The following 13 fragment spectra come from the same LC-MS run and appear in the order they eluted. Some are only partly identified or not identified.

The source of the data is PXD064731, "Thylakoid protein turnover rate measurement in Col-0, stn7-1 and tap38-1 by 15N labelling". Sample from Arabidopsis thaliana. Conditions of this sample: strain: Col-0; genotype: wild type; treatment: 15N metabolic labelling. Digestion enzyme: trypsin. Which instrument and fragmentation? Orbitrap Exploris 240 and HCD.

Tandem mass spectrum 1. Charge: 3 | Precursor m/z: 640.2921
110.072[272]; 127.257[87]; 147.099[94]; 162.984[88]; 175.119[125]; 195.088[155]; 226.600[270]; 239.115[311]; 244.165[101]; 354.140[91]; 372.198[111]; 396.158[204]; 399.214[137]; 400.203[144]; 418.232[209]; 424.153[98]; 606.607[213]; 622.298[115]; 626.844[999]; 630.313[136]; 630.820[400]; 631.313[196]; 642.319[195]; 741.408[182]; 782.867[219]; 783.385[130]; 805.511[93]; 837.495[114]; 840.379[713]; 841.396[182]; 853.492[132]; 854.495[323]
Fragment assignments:
y1	175.119
y13++	782.867
y14++	840.379
b2	239.115
b3	354.140
immonium H	110.072
Shortlist: {"THDLEC[Carbamidomethyl]C[Carbamidomethyl]SRPETVGTR as its M+1 isotope": "60%"}

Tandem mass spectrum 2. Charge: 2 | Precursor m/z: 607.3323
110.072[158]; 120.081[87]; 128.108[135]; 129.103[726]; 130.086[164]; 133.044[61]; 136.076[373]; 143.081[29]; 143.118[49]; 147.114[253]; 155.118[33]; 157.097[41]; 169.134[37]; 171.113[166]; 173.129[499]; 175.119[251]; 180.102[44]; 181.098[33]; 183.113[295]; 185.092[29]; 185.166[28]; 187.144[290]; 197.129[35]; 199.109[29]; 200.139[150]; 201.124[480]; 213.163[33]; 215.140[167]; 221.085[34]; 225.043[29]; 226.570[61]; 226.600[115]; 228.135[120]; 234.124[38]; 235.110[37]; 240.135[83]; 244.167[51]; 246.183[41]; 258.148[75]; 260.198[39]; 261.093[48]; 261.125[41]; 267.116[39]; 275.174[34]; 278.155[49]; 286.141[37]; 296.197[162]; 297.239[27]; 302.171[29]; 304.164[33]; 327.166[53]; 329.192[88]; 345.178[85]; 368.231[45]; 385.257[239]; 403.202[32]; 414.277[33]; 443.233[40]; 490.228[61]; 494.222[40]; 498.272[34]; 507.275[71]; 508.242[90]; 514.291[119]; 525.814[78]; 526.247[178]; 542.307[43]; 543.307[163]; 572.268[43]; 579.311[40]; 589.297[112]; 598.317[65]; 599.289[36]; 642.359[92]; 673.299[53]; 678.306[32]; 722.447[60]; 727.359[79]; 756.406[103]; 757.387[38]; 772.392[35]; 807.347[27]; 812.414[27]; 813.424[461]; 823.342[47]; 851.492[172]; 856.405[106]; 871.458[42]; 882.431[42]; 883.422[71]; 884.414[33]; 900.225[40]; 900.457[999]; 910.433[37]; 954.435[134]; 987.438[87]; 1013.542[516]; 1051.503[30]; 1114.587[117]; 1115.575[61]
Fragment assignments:
y1	175.119
y3	385.257
y5	642.359
y6	756.406
y7	813.424
y8	900.457
y9	1013.542
y9++	507.275
y10	1114.587
b2	201.124
y3-NH3	368.231
y8-NH3	883.422
y9-H2O++	498.272
b2-H2O	183.113
b3-H2O	296.197
a2	173.129
TL-CO internal	187.144
TL-H2O internal	197.129
TL internal	215.140
LSG-H2O internal	240.135
LSG internal	258.148
TLS internal	302.171
Shortlist: {"VTLSGNQQ[Deamidated]PIR": "90%", "VTLSGNQ[Deamidated]QPIR": "10%"}

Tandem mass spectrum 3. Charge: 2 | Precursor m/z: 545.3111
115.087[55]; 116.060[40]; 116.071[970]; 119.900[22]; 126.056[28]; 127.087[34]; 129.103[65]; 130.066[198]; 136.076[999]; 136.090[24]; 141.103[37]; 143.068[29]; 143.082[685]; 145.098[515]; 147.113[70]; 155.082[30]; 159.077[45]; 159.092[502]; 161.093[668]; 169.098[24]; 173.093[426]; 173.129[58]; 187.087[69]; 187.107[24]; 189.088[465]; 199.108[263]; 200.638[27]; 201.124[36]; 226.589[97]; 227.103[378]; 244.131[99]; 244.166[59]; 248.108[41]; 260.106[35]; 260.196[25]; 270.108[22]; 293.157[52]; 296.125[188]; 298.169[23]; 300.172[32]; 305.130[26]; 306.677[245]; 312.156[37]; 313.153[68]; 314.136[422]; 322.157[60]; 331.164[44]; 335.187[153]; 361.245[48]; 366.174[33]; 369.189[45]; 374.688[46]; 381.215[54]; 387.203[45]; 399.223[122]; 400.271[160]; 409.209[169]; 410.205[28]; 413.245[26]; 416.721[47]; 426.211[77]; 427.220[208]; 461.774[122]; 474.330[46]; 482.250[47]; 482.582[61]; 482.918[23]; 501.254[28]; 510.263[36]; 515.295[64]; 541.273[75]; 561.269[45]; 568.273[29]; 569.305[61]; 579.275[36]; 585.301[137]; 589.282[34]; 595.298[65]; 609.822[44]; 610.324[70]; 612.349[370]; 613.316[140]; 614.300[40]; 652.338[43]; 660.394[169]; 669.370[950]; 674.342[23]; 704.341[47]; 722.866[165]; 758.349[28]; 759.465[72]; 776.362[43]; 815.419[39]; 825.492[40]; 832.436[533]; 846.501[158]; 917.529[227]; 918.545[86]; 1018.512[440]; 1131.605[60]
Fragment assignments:
y1	147.113
y2	260.196
y3	361.245
y4	474.330
y6	660.394
y7	759.465
y8	846.501
y9	917.529
b2	173.093
b3	244.131
b4	331.164
y1-H2O	129.103
b2-H2O	155.082
b4-H2O	313.153
a2	145.098
Shortlist: {"TAASVGEITLK": "90%"}

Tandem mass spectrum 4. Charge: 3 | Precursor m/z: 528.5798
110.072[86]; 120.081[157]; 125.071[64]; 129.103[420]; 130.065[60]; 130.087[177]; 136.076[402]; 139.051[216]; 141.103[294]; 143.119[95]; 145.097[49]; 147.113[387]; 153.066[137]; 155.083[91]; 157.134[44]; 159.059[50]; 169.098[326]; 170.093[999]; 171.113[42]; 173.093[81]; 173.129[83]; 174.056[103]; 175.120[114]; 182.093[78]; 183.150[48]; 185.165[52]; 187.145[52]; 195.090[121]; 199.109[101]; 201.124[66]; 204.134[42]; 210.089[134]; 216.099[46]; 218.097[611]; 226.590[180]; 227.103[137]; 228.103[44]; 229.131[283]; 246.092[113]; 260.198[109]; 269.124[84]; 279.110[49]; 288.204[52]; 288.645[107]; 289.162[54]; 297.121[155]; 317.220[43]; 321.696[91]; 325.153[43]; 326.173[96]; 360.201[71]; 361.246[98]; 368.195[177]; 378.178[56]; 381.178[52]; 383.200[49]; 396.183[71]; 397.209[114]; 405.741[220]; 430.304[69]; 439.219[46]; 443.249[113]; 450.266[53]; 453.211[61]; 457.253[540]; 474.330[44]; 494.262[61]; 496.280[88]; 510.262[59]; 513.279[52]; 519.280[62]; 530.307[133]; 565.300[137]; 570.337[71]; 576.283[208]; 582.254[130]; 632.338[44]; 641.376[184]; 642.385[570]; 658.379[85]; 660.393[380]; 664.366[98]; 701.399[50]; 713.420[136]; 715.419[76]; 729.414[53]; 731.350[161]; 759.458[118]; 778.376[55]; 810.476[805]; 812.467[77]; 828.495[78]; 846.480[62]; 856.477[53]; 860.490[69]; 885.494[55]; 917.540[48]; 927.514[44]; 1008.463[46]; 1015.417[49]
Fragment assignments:
y1	147.113
y2	204.134
y6	576.283
y6++	288.645
b4	513.279
b5	731.350
b7	1008.463
y1-H2O	129.103
y1-NH3	130.087
immonium Y	136.076
Shortlist: {"RLQDW[Dioxidation]YNPGSMGK": "40%"}

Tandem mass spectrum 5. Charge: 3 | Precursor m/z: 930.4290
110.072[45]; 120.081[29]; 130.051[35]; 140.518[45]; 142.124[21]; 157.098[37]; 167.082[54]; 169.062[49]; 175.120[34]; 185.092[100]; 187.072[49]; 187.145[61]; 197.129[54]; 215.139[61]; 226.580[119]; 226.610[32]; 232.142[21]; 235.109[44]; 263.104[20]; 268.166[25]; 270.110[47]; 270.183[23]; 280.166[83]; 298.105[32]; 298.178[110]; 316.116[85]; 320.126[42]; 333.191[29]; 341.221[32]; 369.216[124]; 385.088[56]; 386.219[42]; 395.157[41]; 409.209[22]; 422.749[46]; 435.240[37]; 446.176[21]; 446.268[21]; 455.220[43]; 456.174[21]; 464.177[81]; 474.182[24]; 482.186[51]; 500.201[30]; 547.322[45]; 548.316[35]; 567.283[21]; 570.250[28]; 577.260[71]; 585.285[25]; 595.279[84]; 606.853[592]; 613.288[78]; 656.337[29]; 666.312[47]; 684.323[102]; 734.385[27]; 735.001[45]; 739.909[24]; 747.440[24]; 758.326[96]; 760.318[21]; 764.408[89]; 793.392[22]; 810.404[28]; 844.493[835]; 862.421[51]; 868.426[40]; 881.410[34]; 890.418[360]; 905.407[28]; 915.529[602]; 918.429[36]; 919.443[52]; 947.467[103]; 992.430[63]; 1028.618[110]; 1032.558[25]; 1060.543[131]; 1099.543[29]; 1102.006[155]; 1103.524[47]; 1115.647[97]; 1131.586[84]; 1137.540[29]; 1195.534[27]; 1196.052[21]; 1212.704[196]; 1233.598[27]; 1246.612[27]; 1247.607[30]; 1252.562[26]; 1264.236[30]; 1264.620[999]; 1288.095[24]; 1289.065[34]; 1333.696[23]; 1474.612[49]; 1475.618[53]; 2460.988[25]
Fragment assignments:
y1	175.120
y3	435.240
y4	548.316
y6	734.385
y10	1233.598
y18++	1102.006
y19++	1137.540
y21++	1252.562
y22++	1288.095
b2	215.139
b7	684.323
b2-H2O	197.129
b3-H2O	268.166
b7-H2O	666.312
a2	187.145
immonium H	110.072
immonium F	120.081
Shortlist: {"ITADDAPGETWHM[Dioxidation]VFSHQGEIPYR": "25%", "ITADDAPGETW[Dioxidation]HMVFSHQGEIPYR": "15%"}

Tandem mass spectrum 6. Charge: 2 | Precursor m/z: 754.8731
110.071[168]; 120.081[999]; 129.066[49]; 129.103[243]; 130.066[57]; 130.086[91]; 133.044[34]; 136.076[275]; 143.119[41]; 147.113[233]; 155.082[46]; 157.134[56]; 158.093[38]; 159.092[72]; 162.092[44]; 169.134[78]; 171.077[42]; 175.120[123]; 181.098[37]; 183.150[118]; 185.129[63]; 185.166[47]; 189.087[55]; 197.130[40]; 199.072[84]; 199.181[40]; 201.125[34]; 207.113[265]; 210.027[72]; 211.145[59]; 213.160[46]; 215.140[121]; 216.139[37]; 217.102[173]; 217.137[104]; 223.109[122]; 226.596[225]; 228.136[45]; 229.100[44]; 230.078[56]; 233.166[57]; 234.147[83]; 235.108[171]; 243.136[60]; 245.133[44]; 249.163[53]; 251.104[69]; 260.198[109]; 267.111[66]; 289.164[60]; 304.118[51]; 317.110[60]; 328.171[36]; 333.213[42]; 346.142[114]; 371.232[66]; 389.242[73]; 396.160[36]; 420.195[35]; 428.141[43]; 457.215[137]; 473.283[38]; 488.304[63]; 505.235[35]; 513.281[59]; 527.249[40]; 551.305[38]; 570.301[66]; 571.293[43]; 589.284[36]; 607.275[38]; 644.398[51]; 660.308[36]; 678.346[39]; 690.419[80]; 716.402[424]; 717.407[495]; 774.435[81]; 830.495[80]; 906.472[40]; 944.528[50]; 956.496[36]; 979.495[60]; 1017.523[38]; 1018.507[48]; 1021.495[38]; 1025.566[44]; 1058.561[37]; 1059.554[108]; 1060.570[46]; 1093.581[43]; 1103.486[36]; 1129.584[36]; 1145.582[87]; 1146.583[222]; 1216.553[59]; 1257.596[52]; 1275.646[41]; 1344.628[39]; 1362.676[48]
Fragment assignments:
y1	147.113
y2	260.198
y3	389.242
y4	488.304
y6	716.402
y8	944.528
y9	1058.561
y10	1145.582
b2	235.108
y1-H2O	129.103
y1-NH3	130.086
y3-H2O	371.232
y11-NH3	1257.596
b3-H2O	346.142
b10-NH3	1103.486
b12-H2O	1344.628
a2	207.113
SNN[Deamidated] internal	317.110
PMV internal	328.171
N[Deamidated]IPM internal	457.215
PMVEL internal	570.301
immonium F	120.081
Shortlist: {"FSESNN[Deamidated]IPMVELK": "90%", "FSESN[Deamidated]NIPMVELK": "10%"}

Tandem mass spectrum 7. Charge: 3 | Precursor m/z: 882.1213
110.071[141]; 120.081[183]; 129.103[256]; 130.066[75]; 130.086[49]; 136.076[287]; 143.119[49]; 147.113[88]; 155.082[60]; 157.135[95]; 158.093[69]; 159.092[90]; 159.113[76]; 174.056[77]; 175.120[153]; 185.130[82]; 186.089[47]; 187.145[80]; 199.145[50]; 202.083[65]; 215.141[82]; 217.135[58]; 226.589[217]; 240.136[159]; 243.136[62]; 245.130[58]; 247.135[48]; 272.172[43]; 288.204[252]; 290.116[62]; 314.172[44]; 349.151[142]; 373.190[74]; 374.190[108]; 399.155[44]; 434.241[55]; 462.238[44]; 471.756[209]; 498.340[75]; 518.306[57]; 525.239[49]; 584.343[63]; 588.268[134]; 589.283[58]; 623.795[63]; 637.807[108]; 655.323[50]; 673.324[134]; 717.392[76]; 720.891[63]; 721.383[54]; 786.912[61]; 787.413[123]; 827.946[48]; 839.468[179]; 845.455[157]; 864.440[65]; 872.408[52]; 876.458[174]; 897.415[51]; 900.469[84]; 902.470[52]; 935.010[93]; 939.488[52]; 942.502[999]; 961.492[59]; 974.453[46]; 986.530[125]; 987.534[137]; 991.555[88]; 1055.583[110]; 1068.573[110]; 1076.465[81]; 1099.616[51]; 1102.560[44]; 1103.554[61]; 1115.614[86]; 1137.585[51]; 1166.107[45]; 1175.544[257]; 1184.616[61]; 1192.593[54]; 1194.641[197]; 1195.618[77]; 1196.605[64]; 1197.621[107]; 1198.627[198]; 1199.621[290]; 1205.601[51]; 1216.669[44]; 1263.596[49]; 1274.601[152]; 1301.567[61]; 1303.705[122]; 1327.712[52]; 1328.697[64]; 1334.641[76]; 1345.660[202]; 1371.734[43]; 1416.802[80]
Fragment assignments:
y1	175.120
y2	288.204
y6	717.392
y8	845.455
y9	942.502
y9++	471.756
y10	1055.583
y11	1184.616
b2	202.083
b6	588.268
b10	1076.465
b11	1175.544
b12	1274.601
b12++	637.807
b13	1345.660
b13++	673.324
y1-NH3	158.093
AIE internal	314.172
immonium H	110.071
immonium Y	136.076
Shortlist: {"SNVAESTHSYVVAIELPGASINDIR as its M+2 isotope": "99%"}

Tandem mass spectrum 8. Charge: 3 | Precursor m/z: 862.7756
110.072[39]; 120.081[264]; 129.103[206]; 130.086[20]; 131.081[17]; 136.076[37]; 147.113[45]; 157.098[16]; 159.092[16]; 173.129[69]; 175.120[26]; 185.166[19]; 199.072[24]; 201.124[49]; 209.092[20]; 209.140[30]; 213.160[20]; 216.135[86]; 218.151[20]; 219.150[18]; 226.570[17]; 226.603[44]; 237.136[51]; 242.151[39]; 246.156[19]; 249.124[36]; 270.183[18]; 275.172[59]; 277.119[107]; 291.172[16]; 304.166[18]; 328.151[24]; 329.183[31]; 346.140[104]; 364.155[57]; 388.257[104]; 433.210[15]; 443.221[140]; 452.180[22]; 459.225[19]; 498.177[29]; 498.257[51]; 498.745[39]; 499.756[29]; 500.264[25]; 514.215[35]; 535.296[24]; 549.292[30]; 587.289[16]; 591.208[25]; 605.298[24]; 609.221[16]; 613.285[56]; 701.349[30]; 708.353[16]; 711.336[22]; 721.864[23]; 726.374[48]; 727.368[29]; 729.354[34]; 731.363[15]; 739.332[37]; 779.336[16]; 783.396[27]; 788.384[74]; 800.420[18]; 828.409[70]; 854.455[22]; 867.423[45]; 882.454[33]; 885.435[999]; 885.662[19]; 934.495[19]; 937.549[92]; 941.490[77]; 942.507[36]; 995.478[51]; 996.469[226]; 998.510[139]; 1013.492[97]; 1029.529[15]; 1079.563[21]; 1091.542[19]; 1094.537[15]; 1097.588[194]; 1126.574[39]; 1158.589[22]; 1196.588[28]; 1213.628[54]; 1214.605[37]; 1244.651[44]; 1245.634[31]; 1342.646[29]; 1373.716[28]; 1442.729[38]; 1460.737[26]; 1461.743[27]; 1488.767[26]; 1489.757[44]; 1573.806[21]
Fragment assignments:
y1	147.113
y2	218.151
y3	275.172
y4	388.257
y7	701.349
y8	788.384
y9	885.435
y9++	443.221
y10	1013.492
y11	1126.574
y12	1213.628
y13	1342.646
b2	216.135
b3++	157.098
b7	729.354
b8	828.409
b9	941.490
b10	998.510
b10++	499.756
b11	1097.588
b11++	549.292
b12	1244.651
b13	1373.716
b14	1460.737
b15	1573.806
y1-H2O	129.103
y1-NH3	130.086
y2-NH3	201.124
y9-H2O	867.423
y10-H2O	995.478
y10-NH3	996.469
y10-NH3++	498.745
y12-NH3	1196.588
b7-H2O	711.336
b11-H2O	1079.563
b14-H2O	1442.729
b14-H2O++	721.864
a8	800.420
VI-CO internal	185.166
D[Dehydrated]T internal	199.072
VI internal	213.160
LQ internal	242.151
FE-CO internal	249.124
VIG internal	270.183
FE internal	277.119
GVF internal	304.166
PET internal	328.151
SLQ internal	329.183
GVFE internal	433.210
PETGE internal	514.215
PETGEV internal	613.285
immonium F	120.081
b14 iso1	1461.743
Shortlist: {"SKPETGEVIGVFESLQPSD[Dehydrated]TDLGAK": "40%", "SKPETGEVIGVFESLQPSDTD[Dehydrated]LGAK": "40%", "SKPETGEVIGVFESLQPSDT[Dehydrated]DLGAK": "5%"}

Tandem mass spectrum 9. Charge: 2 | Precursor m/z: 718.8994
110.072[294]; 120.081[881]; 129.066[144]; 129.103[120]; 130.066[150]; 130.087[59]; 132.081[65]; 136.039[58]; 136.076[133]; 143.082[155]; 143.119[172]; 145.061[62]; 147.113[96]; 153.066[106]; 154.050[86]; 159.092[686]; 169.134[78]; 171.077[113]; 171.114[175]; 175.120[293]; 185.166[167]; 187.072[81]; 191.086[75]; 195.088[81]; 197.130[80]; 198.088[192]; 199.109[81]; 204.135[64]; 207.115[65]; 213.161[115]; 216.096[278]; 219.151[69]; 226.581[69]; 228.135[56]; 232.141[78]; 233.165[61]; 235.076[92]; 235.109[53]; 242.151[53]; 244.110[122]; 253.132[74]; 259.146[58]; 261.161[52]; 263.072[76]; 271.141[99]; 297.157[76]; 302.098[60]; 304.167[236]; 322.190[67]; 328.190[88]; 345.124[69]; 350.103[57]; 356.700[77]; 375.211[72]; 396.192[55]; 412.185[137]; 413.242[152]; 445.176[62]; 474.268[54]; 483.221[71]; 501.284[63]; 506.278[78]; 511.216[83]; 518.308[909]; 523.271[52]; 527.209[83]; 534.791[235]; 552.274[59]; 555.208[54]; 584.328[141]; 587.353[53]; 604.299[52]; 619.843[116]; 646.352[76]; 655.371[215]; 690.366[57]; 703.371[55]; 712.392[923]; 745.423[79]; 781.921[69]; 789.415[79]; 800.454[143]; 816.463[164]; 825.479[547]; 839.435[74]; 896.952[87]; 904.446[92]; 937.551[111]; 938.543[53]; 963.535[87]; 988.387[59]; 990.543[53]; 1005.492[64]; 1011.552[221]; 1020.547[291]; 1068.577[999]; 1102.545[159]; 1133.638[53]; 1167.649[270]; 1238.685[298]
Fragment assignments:
y1	147.113
y2	204.135
y7	646.352
y8	745.423
y9	816.463
y10	963.535
y11	1020.547
y12	1133.638
b3	304.167
b5	474.268
b10	990.543
y1-NH3	130.087
a2	129.103
immonium F	120.081
Shortlist: {"VGFLGFAVQAAATGK": "98%"}

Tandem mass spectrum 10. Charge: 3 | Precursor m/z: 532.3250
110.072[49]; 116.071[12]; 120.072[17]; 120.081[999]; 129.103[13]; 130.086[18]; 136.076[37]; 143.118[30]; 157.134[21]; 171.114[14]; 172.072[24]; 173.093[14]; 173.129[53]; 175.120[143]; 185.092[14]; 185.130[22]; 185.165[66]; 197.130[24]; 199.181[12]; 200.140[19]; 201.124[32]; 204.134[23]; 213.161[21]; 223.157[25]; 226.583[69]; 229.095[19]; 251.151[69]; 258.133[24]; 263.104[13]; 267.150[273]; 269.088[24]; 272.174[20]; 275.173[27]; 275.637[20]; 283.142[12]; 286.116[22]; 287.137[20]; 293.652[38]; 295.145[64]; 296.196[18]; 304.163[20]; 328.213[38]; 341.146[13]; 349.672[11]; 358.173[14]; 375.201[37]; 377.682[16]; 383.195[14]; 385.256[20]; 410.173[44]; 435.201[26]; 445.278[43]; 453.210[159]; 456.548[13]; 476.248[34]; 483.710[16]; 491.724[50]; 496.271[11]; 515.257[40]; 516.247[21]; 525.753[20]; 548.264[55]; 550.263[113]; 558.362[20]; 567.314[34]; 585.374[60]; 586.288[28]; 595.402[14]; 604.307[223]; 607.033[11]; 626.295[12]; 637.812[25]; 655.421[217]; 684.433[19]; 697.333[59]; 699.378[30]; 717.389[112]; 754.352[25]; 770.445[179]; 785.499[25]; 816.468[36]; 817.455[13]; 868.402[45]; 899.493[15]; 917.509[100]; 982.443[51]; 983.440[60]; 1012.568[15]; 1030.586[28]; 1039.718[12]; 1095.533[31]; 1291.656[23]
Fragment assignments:
y1	175.120
y2	272.174
y3	385.256
y5	585.374
y6	684.433
y7	785.499
b2	213.161
a2	185.165
Shortlist: {"LVGLEPSLTVSILPR as its M+1 isotope": "60%"}

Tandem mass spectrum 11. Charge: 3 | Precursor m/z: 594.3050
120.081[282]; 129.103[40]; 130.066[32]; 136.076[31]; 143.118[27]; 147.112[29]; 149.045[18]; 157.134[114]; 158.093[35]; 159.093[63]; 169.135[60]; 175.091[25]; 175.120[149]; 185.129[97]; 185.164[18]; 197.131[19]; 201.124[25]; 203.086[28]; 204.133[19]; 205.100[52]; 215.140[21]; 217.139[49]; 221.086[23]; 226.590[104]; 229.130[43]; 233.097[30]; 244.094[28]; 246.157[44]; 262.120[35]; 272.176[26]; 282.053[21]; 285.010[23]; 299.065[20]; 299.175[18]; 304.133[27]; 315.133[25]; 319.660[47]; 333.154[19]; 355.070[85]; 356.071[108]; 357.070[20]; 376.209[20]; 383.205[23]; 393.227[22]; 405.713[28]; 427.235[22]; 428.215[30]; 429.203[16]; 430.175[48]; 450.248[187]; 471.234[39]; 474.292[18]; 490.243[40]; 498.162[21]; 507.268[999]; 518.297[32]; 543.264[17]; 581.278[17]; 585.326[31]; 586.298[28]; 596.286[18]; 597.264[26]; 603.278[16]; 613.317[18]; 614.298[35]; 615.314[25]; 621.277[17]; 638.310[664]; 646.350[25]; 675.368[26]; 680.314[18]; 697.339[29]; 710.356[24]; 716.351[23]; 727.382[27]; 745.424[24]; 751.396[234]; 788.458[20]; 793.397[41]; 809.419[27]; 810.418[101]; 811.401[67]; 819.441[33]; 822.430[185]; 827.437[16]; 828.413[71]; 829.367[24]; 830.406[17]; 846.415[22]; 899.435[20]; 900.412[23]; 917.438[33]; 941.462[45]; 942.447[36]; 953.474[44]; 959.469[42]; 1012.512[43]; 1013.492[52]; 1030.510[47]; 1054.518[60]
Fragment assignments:
y1	175.120
y2	246.157
y3	393.227
y4	450.248
y5	507.268
y6	638.310
y6++	319.660
y7	751.396
y8	822.430
y9	953.474
y10	1054.518
b2	185.129
b3	299.175
b4	428.215
b5	614.298
b6	727.382
b8	959.469
b9	1030.510
y1-NH3	158.093
y2-NH3	229.130
y5-NH3	490.243
y6-NH3	621.277
b5-H2O	596.286
b5-NH3	597.264
b6-NH3	710.356
b7-H2O	810.418
b7-NH3	811.401
b8-H2O	941.462
b8-NH3	942.447
b9-H2O	1012.512
b9-NH3	1013.492
a2	157.134
a5	586.298
MA-CO internal	175.091
LT-H2O internal	197.131
MA internal	203.086
GF internal	205.100
LT internal	215.140
TM internal	233.097
NQ[Deamidated] internal	244.094
GGF internal	262.120
TMA internal	304.133
ANQ[Deamidated] internal	315.133
GGFA internal	333.154
NQ[Deamidated]W internal	430.175
immonium F	120.081
immonium W	159.093
Shortlist: {"LANQ[Deamidated]WLTMALMGGFAR": "75%", "LAN[Deamidated]QWLTMALMGGFAR": "25%"}
Taxon: Arabidopsis thaliana

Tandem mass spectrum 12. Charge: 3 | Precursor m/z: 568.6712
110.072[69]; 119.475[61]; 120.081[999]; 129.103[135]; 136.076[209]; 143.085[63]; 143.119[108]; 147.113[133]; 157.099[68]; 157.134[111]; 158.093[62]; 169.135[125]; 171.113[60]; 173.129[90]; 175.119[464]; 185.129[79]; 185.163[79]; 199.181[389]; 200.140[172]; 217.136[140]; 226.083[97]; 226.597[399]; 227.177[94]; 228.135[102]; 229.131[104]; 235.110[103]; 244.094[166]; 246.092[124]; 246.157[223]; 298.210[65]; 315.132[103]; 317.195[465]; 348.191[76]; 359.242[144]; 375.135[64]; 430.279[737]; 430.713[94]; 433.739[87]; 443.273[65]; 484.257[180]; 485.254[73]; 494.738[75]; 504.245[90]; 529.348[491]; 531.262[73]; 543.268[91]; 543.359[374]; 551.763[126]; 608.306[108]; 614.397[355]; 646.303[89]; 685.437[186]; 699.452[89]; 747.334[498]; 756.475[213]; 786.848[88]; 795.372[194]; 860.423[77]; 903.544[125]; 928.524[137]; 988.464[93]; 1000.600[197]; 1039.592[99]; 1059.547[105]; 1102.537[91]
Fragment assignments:
y1	175.119
y2	246.157
y3	359.242
y5	529.348
y7	699.452
y8	756.475
y9	903.544
y10	1000.600
b2	227.177
y1-NH3	158.093
y2-NH3	229.131
a2	199.181
GGI internal	228.135
ISF internal	348.191
immonium F	120.081
Shortlist: {"LISFLEPFGGIGIIAR as its M+1 isotope": "99%"}
Taxon: Arabidopsis thaliana

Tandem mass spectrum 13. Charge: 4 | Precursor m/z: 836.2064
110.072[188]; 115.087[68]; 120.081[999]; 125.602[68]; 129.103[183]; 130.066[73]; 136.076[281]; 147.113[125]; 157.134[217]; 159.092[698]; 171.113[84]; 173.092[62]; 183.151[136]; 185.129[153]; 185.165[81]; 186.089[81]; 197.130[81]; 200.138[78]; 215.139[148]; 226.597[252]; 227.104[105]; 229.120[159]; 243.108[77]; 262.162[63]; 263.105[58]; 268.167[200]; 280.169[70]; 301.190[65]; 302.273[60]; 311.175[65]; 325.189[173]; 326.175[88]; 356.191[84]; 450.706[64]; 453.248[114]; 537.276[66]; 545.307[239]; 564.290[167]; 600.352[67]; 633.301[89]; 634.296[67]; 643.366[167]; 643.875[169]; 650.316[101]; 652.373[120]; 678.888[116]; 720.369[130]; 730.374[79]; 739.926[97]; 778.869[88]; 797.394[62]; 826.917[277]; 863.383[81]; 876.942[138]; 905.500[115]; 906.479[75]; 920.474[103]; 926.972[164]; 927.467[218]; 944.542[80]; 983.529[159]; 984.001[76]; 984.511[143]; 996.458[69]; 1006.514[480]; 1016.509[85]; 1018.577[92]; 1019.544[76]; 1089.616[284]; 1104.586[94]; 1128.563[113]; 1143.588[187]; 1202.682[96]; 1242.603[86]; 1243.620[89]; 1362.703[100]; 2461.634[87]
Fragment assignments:
y5	537.276
y9	1006.514
y10	1143.588
y15++	826.917
y17++	926.972
b7	905.500
b7++	453.248
b8	1018.577
b9	1089.616
b9++	545.307
b10	1202.682
b11++	652.373
b11-H2O++	643.366
b12-H2O++	678.888
immonium H	110.072
immonium F	120.081
immonium Y	136.076
y17++ iso1	927.467
Shortlist: {"EFVRLPYLAITALTVGAYFAHPLMQGASFR as its M+2 isotope": "90%"}